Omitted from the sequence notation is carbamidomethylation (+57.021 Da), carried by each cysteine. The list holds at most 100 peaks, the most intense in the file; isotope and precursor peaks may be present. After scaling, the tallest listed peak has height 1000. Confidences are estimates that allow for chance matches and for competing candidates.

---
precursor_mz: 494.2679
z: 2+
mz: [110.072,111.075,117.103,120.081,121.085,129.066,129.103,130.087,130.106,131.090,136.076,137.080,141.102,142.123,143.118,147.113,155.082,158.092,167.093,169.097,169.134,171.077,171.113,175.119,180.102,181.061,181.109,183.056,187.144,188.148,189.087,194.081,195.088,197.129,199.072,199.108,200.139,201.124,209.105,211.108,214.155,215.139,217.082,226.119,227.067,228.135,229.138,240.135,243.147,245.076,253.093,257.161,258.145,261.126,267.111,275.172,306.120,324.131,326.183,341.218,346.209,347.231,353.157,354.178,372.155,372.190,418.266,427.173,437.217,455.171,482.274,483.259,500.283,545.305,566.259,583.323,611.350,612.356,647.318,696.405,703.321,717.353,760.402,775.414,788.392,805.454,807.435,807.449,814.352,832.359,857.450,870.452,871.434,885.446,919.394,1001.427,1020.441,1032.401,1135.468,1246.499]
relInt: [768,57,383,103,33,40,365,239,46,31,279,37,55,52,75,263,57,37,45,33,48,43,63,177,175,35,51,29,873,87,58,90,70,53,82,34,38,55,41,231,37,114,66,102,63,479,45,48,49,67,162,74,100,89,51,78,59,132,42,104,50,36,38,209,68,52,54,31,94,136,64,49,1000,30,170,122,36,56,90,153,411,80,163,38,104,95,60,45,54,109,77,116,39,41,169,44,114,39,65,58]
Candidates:
- VQLM[Oxidation]PGAQK (0.99)
Chemical formula: C42H74N12O13S | Calculated monoisotopic mass: 986.5219 Da | Mass error: -0.7 ppm | Taxon: Spodoptera frugiperda | Observed mass: 986.521 Da | Order not fixed by the main ion series: V1-Q2, P5-G6
Marked peaks: 147.113 y1, 275.172 y2, 346.209 y3, 500.283 y5, 647.318 y6, 760.402 y7, 228.135 b2, 341.218 b3, 129.103 y1-H2O, 130.087 y1-NH3, 257.161 y2-H2O, 258.145 y2-NH3, 483.259 y5-NH3, 583.323 y6-CH4SO, 696.405 y7-CH4SO, 372.190 y7-NH3²⁺, 871.434 y8-NH3, 211.108 b2-NH3, 200.139 a2, 226.119 internal-PGA, 354.178 internal-PGAQ, 130.106 y1-H2O isotope, 131.090 y1-NH3 isotope, 229.138 b2 isotope

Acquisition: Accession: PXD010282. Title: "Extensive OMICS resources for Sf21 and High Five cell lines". Species in the dataset: Spodoptera frugiperda and Trichoplusia ni. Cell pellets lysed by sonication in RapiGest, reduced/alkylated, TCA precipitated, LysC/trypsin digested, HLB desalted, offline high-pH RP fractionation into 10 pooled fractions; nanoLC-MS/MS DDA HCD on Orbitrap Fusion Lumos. Sample conditions: strain: Sf21; material: cells; extract: tryptic peptides, high pH reversed-phase prefractionated; method: MaxQuant Andromeda peak list, HCD FTMS. Protease used: trypsin. Fragment m/z values are singly charged equivalents where a charge could be assigned, and as recorded otherwise.